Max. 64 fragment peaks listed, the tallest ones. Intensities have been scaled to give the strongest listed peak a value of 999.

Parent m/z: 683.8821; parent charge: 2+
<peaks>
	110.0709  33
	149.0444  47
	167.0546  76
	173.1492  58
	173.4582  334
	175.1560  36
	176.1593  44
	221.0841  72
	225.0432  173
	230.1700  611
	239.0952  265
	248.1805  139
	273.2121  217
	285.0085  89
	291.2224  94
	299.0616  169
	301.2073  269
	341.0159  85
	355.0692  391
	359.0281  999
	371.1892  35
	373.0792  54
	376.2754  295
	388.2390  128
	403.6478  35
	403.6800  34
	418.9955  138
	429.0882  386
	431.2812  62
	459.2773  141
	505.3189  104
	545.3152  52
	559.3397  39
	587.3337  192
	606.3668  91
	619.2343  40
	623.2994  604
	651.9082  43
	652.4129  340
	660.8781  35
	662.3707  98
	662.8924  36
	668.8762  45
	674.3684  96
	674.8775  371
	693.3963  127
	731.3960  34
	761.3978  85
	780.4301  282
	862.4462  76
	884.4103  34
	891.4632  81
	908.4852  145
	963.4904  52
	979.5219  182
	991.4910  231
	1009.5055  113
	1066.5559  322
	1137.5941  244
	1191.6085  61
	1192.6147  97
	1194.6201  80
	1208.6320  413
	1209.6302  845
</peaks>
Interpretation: [TMT6plex]-ASAQSSTEK[TMT6plex] - confident
Mods: a TMT 6/10/11-plex tag on the N-terminus and a TMT 6/10/11-plex tag on K9
Mass error: -0.7 ppm
Share of listed intensity explained: 37%
Backbone bonds with an ion: 8 of 8
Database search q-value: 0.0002
Precursor neutral mass: 1365.750 Da
Stretches of unproven order: none
Explained peaks:
* 230.1700 = whole tag
* 273.2121 = a1
* 301.2073 = b1
* 376.2754 = y1
* 388.2390 = b2
* 431.2812 = a3
* 459.2773 = b3
* 505.3189 = y2
* 559.3397 = a4
* 587.3337 = b4
* 606.3668 = y3
* 674.3684 = b5
* 674.8775 = prec-H2O++
* 693.3963 = y4
* 761.3978 = b6
* 780.4301 = y5
* 862.4462 = b7
* 891.4632 = y6-NH3
* 908.4852 = y6
* 963.4904 = a8
* 979.5219 = y7
* 991.4910 = b8
* 1066.5559 = y8

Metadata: Sample from Homo sapiens. Sample details: material: sperm from semen; clinical group: normal. The peptides result from digestion with trypsin. Setup: Orbitrap Fusion, HCD.